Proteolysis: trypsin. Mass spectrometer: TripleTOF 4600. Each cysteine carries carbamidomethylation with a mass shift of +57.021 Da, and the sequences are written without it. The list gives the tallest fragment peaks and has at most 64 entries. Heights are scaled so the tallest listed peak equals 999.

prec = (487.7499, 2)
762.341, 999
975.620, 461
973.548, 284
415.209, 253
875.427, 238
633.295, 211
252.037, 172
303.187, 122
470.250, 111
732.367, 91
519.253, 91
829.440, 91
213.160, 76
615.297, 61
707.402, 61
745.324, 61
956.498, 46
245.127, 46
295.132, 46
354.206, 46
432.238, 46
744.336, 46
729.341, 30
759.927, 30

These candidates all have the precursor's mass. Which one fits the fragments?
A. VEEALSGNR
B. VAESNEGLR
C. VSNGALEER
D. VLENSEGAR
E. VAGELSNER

D

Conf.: secure, 99%
Annotation: y(5) 519.253; y(6) 633.295; y(7) 762.341; y(8) 875.427; b(2) 213.160; b(7) 729.341; y(7)-H2O 744.336; y(7)-NH3 745.324